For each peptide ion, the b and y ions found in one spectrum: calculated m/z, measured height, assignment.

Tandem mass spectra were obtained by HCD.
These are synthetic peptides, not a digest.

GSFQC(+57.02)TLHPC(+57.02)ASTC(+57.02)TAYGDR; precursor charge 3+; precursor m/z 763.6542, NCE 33
145.061 (4) [b2] | 175.119 (37) [y1] | 290.146 (5) [y2] |
347.167 (17) [y3] | 510.231 (24) [y4] | 581.268 (26) [y5] |
631.250 (5) [y11^2] | 679.777 (30) [y12^2] | 682.315 (32) [y6] |
748.306 (27) [y13^2] | 842.346 (28) [y7] | 855.372 (18) [y15^2] |
931.409 (5) [b8] | 935.387 (84) [y16^2] | 943.394 (18) [y8] |
999.417 (19) [y17^2] | 1000.408 (16) [b18^2] | 1030.426 (19) [y9] |
1101.463 (21) [y10] | 1261.494 (7) [y11] | 1358.546 (100) [y12]

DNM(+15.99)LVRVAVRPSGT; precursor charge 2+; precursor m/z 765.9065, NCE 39
120.066 (8) [y1] | 177.087 (6) [y2] | 230.077 (100) [b2] |
264.119 (7) [y3] | 361.172 (66) [y4] | 377.113 (36) [b3] |
458.239 (2) [b8^2] | 471.778 (8) [y9^2] | 490.197 (5) [b4] |
517.273 (20) [y5] | 521.312 (13) [y10^2] | 577.854 (27) [y11^2] |
585.824 (7) [b10^2] | 616.341 (19) [y6] | 634.351 (2) [b11^2] |
687.378 (57) [y7] | 708.393 (11) [y13^2] | 745.366 (3) [b6] |
786.447 (52) [y8] | 844.435 (2) [b7] | 915.472 (2) [b8] |
1014.540 (3) [b9]

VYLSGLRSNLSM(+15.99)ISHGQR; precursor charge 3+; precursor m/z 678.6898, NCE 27
175.119 (5) [y1] | 263.139 (29) [b2] | 349.191 (2) [y6^2] |
360.199 (5) [y3] | 376.223 (4) [b3] | 422.708 (2) [y7^2] |
466.224 (4) [y8^2] | 497.258 (5) [y4] | 584.290 (11) [y5] |
595.830 (2) [b11^2] | 623.304 (2) [y11^2] | 669.348 (5) [b12^2] |
697.374 (5) [y6] | 701.354 (4) [y12^2] | 757.896 (4) [y13^2] |
786.407 (16) [y14^2] | 829.923 (65) [y15^2] | 844.409 (5) [y7] |
886.465 (100) [y16^2] | 931.441 (4) [y8] | 967.997 (29) [y17^2] |
1103.621 (1) [b10]

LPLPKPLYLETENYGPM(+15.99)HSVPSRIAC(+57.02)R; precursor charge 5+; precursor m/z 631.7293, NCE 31
175.119 (7) [y1] | 211.144 (100) [b2] | 323.718 (2) [b6^2] |
324.228 (15) [b3] | 380.260 (3) [b7^2] | 381.706 (1) [y6^2] |
394.877 (4) [y10^3] | 421.281 (2) [b4] | 430.232 (16) [y7^2] |
443.889 (1) [y11^3] | 461.792 (14) [b8^2] | 476.240 (23) [y12^3] |
479.766 (8) [y8^2] | 495.247 (35) [y13^3] | 518.334 (5) [b9^2] |
519.271 (3) [y4] | 523.282 (21) [y9^2] | 549.376 (4) [b5] |
549.601 (22) [y14^3] | 582.855 (4) [b10^2] | 587.615 (20) [y15^3] |
591.812 (29) [y10^2] | 630.630 (12) [y16^3] | 646.429 (4) [b6] |
664.312 (29) [y17^3] | 665.329 (14) [y11^2] | 707.326 (16) [y18^3] |
713.856 (30) [y12^2] | 742.366 (65) [y13^2] | 745.021 (8) [y19^3] |
759.513 (6) [b7] | 799.376 (6) [y20^3] | 823.898 (19) [y14^2] |
869.421 (15) [y22^3] | 880.920 (20) [y15^2] | 922.576 (14) [b8] |
944.470 (2) [y24^3] | 945.441 (8) [y16^2] | 995.965 (10) [y17^2] |
1035.660 (3) [b9] | 1060.486 (7) [y18^2] | 1117.028 (3) [y19^2] |
1198.560 (3) [y20^2] | 1303.628 (2) [y22^2]

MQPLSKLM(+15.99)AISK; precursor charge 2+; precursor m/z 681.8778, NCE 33
147.113 (14) [y1] | 234.145 (25) [y2] | 260.106 (68) [b2] |
347.229 (3) [y3] | 357.159 (3) [b3] | 418.266 (3) [y4] |
447.260 (5) [y8^2] | 503.802 (6) [y9^2] | 552.328 (100) [y10^2] |
565.301 (8) [y5] | 565.309 (8) [b10^2] | 678.385 (13) [y6] |
893.512 (35) [y8] | 1006.597 (9) [y9] | 1016.527 (2) [b9] |
1103.649 (68) [y10]

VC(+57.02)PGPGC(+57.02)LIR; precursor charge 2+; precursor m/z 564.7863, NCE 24
175.119 (3) [y1] | 260.106 (42) [b2] | 358.200 (2) [y6^2] |
414.181 (1) [b4] | 435.237 (100) [y8^2] | 515.252 (12) [y9^2] |
715.392 (4) [y6] | 772.413 (6) [y7] | 869.466 (88) [y8]

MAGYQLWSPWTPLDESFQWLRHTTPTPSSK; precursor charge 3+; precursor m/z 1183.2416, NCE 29
203.085 (8) [b2] | 260.106 (19) [b3] | 418.230 (20) [y4] |
423.170 (13) [b4] | 551.228 (27) [b5] | 616.330 (24) [y6] |
664.312 (34) [b6] | 717.378 (12) [y7] | 818.425 (5) [y8] |
850.392 (25) [b7] | 937.424 (21) [b8] | 951.479 (6) [y16^2] |
955.484 (6) [y9] | 1111.585 (6) [y10] | 1114.061 (25) [y19^2] |
1164.585 (16) [y20^2] | 1224.670 (5) [y11] | 1257.624 (9) [y21^2] |
1297.120 (9) [b21^2] | 1306.151 (100) [y22^2] | 1349.667 (68) [y23^2] |
1442.706 (41) [y24^2] | 1499.248 (12) [y25^2]

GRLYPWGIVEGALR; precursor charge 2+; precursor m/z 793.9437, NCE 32
175.119 (65) [y1] | 214.130 (28) [b2] | 288.203 (5) [y2] |
327.214 (12) [b3] | 359.240 (2) [y3] | 415.719 (3) [b7^2] |
416.262 (66) [y4] | 472.261 (8) [b8^2] | 490.277 (27) [b4] |
500.782 (1) [y9^2] | 521.795 (4) [b9^2] | 545.304 (8) [y5] |
549.309 (31) [y10^2] | 586.317 (3) [b10^2] | 587.330 (2) [b5] |
614.827 (7) [b11^2] | 630.840 (10) [y11^2] | 644.373 (15) [y6] |
650.346 (4) [b12^2] | 757.457 (9) [y7] | 765.433 (6) [y13^2] |
773.409 (14) [b6] | 814.478 (33) [y8] | 830.431 (12) [b7] |
943.515 (21) [b8] | 1000.557 (17) [y9] | 1042.583 (12) [b9] |
1097.610 (100) [y10] | 1171.626 (34) [b10] | 1228.647 (6) [b11] |
1260.674 (19) [y11] | 1299.684 (17) [b12] | 1373.758 (26) [y12] |
1412.769 (18) [b13]

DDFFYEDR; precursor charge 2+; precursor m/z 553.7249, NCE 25
175.119 (7) [y1] | 231.061 (25) [b2] | 290.146 (8) [y2] |
365.164 (3) [y5^2] | 378.130 (37) [b3] | 419.188 (21) [y3] |
438.698 (15) [y6^2] | 525.198 (8) [b4] | 582.252 (100) [y4] |
688.261 (2) [b5] | 729.320 (83) [y5] | 876.389 (31) [y6] |
991.416 (1) [y7]

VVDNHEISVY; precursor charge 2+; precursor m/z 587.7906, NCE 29
182.081 (100) [y1] | 199.144 (11) [b2] | 281.150 (16) [y2] |
314.171 (1) [b3] | 347.661 (2) [b6^2] | 368.182 (2) [y3] |
404.203 (2) [b7^2] | 428.214 (1) [b4] | 447.719 (6) [b8^2] |
497.254 (8) [b9^2] | 565.273 (8) [b5] | 694.315 (23) [b6] |
747.367 (1) [y6] | 807.400 (25) [b7] | 861.410 (1) [y7] |
894.432 (40) [b8] | 993.500 (11) [b9] | 1075.505 (1) [y9]

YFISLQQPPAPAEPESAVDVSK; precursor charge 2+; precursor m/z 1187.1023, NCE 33
147.113 (3) [y1] | 234.145 (14) [y2] | 311.139 (59) [b2] |
333.213 (8) [y3] | 424.223 (17) [b3] | 448.240 (16) [y4] |
511.255 (24) [b4] | 547.309 (8) [y5] | 614.806 (4) [y12^2] |
618.346 (7) [y6] | 624.339 (10) [b5] | 650.325 (1) [y13^2] |
698.851 (1) [y14^2] | 705.378 (11) [y7] | 747.378 (32) [y15^2] |
752.398 (11) [b6] | 880.456 (12) [b7] | 931.473 (50) [y9] |
977.509 (2) [b8] | 1060.516 (7) [y10] | 1131.553 (2) [y11] |
1145.599 (1) [b10] | 1228.606 (41) [y12] | 1299.643 (10) [y13] |
1396.695 (18) [y14] | 1493.748 (100) [y15] | 1621.807 (1) [y16] |
1749.865 (1) [y17]

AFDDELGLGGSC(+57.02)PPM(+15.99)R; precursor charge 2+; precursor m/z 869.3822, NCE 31
175.119 (5) [y1] | 219.113 (11) [b2] | 322.154 (1) [y2] |
334.140 (9) [b3] | 419.207 (6) [y3] | 449.167 (13) [b4] |
516.260 (48) [y4] | 578.209 (17) [b5] | 645.302 (3) [y12^2] |
676.291 (13) [y5] | 691.293 (6) [b6] | 748.315 (8) [b7] |
763.323 (8) [y6] | 820.344 (27) [y7] | 861.399 (4) [b8] |
877.365 (100) [y8] | 975.442 (1) [b10] | 990.450 (22) [y9] |
1047.471 (81) [y10] | 1160.555 (20) [y11] | 1289.598 (4) [y12] |
1404.625 (1) [y13] | 1519.652 (2) [y14]

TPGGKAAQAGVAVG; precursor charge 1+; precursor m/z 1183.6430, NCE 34
199.108 (28) [b2] | 256.129 (16) [b3] | 313.151 (17) [b4] |
441.246 (96) [b5] | 512.283 (81) [b6] | 583.320 (100) [b7] |
711.378 (81) [b8] | 782.416 (61) [b9] | 839.437 (46) [b10] |
938.505 (71) [b11] | 985.543 (12) [y12] | 1009.543 (48) [b12] |
1082.595 (16) [y13] | 1108.611 (41) [b13]

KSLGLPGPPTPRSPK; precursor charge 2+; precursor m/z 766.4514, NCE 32
147.113 (3) [y1] | 216.134 (3) [b2] | 244.166 (10) [y2] |
329.218 (3) [b3] | 331.198 (2) [y3] | 386.240 (5) [b4] |
440.256 (5) [y8^2] | 468.767 (2) [y9^2] | 499.324 (32) [b5] |
517.293 (14) [y10^2] | 573.835 (2) [y11^2] | 584.352 (5) [y5] |
596.377 (2) [b6] | 602.346 (1) [y12^2] | 644.872 (1) [b13^2] |
653.398 (3) [b7] | 658.888 (2) [y13^2] | 702.404 (10) [y14^2] |
782.452 (3) [y7] | 879.505 (9) [y8] | 936.526 (6) [y9] |
948.551 (1) [b10] | 1033.579 (100) [y10] | 1146.663 (3) [y11] |
1201.705 (1) [b12] | 1203.684 (4) [y12] | 1288.737 (2) [b13] |
1316.769 (3) [y13] | 1403.801 (3) [y14]